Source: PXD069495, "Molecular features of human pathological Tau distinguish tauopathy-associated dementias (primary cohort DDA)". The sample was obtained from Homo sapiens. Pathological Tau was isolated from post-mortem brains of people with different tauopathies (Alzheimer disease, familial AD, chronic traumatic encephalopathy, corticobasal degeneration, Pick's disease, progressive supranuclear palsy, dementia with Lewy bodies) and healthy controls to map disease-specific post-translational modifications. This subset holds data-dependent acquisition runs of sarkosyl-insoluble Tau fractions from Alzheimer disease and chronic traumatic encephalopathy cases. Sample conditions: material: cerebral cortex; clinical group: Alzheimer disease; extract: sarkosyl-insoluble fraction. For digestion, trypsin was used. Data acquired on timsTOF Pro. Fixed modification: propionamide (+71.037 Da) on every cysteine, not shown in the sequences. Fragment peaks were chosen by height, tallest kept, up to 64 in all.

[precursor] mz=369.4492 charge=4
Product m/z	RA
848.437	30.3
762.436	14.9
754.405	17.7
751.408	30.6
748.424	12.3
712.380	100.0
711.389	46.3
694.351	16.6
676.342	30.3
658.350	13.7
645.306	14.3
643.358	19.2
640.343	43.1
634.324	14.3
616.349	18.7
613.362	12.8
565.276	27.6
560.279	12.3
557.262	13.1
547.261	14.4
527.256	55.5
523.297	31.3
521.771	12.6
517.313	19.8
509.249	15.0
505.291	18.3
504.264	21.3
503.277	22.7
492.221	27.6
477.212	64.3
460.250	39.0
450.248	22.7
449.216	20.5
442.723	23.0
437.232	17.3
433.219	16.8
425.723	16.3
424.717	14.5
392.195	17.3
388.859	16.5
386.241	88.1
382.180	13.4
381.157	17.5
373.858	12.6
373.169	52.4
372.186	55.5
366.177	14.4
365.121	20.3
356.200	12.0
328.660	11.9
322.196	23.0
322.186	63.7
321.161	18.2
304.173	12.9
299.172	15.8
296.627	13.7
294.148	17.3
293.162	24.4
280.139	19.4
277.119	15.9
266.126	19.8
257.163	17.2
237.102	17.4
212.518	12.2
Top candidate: TVNQLAHALHQDK
ID confidence: highly likely
Mods: none; Formula: C63H103N21O20; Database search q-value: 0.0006; Protein match: Mitofusin-2 (MFN2, O95140); Species: Homo sapiens; Precursor neutral mass: 1473.768 Da; Stretches of unproven order: T1-A6, H10-K13
Annotated peaks: y4 527.256; y5 640.343; y6 711.389; y7 848.437; y7++ 424.717; y3-H2O 372.186; y3-NH3 373.169; y4-H2O 509.249; y6-NH3 694.351; internal AHA 280.139; internal LAH 322.186; internal QLAH 450.248